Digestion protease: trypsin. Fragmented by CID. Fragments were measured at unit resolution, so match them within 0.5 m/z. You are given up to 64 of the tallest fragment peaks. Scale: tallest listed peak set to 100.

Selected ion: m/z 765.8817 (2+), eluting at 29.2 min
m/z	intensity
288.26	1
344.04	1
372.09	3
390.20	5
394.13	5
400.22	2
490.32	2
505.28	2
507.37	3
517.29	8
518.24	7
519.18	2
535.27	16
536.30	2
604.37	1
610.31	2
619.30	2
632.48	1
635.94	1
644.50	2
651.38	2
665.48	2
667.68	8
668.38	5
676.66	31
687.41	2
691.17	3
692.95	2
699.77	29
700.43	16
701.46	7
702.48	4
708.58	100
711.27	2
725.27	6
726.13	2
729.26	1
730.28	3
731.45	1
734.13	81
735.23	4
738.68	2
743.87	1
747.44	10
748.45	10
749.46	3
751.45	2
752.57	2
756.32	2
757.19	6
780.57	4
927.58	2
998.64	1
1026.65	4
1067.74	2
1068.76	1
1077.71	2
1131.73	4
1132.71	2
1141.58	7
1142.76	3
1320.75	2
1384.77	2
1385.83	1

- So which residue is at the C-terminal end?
  Lysine [K].

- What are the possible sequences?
  DQRPIAVM(ox)VDNEK
Chance of being right: 99%

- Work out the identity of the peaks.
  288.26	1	?
344.04	1	?
372.09	3	?
390.20	5	y(3)
394.13	5	?
400.22	2	?
490.32	2	?
505.28	2	?
507.37	3	?
517.29	8	?
518.24	7	?
519.18	2	?
535.27	16	?
536.30	2	?
604.37	1	?
610.31	2	b(5)
619.30	2	?
632.48	1	?
635.94	1	?
644.50	2	?
651.38	2	?
665.48	2	?
667.68	8	?
668.38	5	?
676.66	31	?
687.41	2	?
691.17	3	?
692.95	2	?
699.77	29	y(12)-18^2+
700.43	16	?
701.46	7	?
702.48	4	?
708.58	100	y(12)^2+
711.27	2	?
725.27	6	?
726.13	2	?
729.26	1	?
730.28	3	?
731.45	1	?
734.13	81	?
735.23	4	?
738.68	2	?
743.87	1	?
747.44	10	?
748.45	10	?
749.46	3	?
751.45	2	y(6)
752.57	2	?
756.32	2	?
757.19	6	precursor-18^2+
780.57	4	b(7)
927.58	2	b(8)
998.64	1	?
1026.65	4	b(9)
1067.74	2	?
1068.76	1	?
1077.71	2	?
1131.73	4	y(10)
1132.71	2	y(10) iso1
1141.58	7	b(10)
1142.76	3	b(10) iso1
1320.75	2	?
1384.77	2	?
1385.83	1	?